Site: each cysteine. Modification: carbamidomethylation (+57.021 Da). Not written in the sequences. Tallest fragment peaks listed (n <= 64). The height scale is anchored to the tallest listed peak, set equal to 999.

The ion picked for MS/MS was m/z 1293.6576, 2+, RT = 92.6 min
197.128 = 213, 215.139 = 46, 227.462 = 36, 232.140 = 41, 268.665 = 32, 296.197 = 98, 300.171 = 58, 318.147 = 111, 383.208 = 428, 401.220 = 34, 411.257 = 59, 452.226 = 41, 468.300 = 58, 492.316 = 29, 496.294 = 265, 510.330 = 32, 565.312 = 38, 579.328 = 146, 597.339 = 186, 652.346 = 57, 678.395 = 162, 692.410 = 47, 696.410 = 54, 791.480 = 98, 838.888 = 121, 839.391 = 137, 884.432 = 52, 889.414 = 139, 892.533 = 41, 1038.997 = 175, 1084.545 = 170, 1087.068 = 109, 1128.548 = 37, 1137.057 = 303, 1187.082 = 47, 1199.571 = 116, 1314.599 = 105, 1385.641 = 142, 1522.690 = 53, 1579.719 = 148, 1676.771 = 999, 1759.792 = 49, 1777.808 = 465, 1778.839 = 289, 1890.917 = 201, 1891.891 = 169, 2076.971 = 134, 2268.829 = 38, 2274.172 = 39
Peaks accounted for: 232.140 is y2 +GR; 452.226 is y4 +GY; 565.312 is y5 +L; 652.346 is y6 +S; 884.432 is y8 +TM; 1084.545 is y10 +TV; 1199.571 is y11 +D; 1314.599 is y12 +D; 1385.641 is y13 +A; 1522.690 is y14 +H; 1579.719 is y15 +G; 1676.771 is y16 +P; 838.888 is y16^2; 1777.808 is y17 +T; 889.414 is y17^2; 1890.917 is y18 +I; 2076.971 is y19 +W; 1038.997 is y19^2; 1137.057 is y21^2 +PV; 215.139 is b2 +LT; 411.257 is b4 +VP; 510.330 is b5 +V; 696.410 is b6 +W; 1759.792 is y17-H2O; 1128.548 is y21-NH3^2; 197.128 is b2-H2O; 296.197 is b3-H2O; 492.316 is b5-H2O; 678.395 is b6-H2O; 791.480 is b7-H2O; 892.533 is b8-H2O; 300.171 is int WI; 383.208 is int PVW; 401.220 is int WIT; 496.294 is int PVWI; 597.339 is int PVWIT; 839.391 is y16^2 13C
Putative IDs: {"LTVPVWITPGHADDTVTMSLGYGR": "99%"}
Modified residues: none
Calculated monoisotopic mass: 2585.2948 Da
Matched intensity: 83%
Cleavages seen: 18 of 23
Organism: Myxococcus xanthus

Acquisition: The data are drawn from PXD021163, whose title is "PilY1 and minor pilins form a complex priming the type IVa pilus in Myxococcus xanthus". Taxon: Myxococcus xanthus DK 1622. The digesting enzyme was trypsin. Instrument for these spectra: Q Exactive.